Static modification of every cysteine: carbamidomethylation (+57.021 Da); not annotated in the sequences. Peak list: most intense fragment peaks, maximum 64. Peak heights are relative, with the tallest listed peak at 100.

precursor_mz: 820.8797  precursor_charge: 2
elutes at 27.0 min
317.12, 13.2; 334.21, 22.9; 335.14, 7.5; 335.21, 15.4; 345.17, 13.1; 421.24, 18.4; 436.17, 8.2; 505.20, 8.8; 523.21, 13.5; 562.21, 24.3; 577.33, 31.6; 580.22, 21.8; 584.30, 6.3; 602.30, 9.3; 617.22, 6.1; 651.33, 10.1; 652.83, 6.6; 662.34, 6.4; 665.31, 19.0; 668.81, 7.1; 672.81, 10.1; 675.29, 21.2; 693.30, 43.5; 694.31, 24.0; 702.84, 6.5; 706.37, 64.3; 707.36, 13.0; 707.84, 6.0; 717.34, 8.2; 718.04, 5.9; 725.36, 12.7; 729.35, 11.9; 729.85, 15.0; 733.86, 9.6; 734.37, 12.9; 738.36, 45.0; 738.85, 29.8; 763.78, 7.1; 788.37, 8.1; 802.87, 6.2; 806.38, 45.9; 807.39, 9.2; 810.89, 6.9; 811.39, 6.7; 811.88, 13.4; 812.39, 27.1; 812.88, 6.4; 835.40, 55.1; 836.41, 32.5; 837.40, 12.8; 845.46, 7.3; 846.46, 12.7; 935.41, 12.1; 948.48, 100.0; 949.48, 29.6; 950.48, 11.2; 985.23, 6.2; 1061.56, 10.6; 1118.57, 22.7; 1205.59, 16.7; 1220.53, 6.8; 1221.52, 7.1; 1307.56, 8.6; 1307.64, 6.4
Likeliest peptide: SSCTSGILEERSPAF (prob. 99%)
Cleavages seen: 13 of 14 | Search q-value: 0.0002 | Order taken from the database: none
Matched peaks: 334.21 -> y3+, 421.24 -> y4+, 577.33 -> y5+, 706.37 -> y6+, 835.40 -> y7+, 948.48 -> y8+, 1061.56 -> y9+, 1118.57 -> y10+, 1205.59 -> y11+, 733.86 -> y13++, 335.14 -> b3+, 436.17 -> b4+, 523.21 -> b5+, 580.22 -> b6+, 693.30 -> b7+, 806.38 -> b8+, 935.41 -> b9+, 1220.53 -> b11+, 1307.56 -> b12+, 702.84 -> b13++, 738.36 -> b14++, 317.12 -> b3-H2O+, 505.20 -> b5-H2O+, 562.21 -> b6-H2O+, 675.29 -> b7-H2O+, 788.37 -> b8-H2O+, 665.31 -> a7+, 811.88 -> precursor-H2O++, 694.31 -> b7+ isotope, 707.36 -> y6+ isotope, 807.39 -> b8+ isotope, 836.41 -> y7+ isotope, 949.48 -> y8+ isotope

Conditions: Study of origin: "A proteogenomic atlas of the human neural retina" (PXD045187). organism=Homo sapiens. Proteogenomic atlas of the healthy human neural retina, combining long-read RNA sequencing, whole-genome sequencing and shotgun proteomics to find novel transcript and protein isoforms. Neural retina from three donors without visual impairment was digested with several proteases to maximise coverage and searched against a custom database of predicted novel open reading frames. The enzyme used for digestion was chymotrypsin. Source instrument: timsTOF Pro 2. The fragment scans are low resolution (about ±0.5 m/z).